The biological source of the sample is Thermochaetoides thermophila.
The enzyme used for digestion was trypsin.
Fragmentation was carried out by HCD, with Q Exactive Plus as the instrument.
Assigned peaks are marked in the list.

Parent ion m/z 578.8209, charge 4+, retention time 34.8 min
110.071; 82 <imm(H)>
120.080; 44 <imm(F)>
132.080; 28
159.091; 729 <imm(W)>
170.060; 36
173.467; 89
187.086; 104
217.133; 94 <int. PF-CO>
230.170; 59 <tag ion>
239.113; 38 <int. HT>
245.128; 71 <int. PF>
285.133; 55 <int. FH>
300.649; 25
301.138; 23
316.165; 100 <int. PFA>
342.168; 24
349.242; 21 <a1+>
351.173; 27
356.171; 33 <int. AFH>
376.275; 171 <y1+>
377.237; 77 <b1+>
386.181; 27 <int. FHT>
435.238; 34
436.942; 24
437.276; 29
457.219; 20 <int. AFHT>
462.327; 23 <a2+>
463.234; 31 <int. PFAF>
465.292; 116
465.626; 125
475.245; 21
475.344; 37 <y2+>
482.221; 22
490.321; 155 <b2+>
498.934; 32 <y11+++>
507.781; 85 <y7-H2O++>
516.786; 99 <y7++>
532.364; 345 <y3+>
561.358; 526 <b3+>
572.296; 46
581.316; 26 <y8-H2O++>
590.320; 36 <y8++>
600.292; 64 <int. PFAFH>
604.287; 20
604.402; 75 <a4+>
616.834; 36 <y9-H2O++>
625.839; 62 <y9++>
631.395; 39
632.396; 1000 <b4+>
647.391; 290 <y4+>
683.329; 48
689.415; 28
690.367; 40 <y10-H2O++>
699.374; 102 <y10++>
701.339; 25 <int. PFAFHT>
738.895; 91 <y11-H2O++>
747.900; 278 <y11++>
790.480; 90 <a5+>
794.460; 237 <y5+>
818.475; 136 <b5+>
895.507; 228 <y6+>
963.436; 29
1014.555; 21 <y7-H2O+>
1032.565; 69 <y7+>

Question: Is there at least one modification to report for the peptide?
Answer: Yes, it bears a TMT 6/10/11-plex tag on the N-terminus, deamidation on N13 and a TMT 6/10/11-plex tag on K16.

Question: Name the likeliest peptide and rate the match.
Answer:
  (+229.16)-FLAAWPFAFHTFN(+0.98)GVK(+229.16), 0.99

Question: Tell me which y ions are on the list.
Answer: y1, y2, y3, y4, y5, y6, y7, y8, y9, y10 and y11.

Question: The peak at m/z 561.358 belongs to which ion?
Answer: m/z 561.358 = b3+; the first 3 residues (FLA), charge 1+.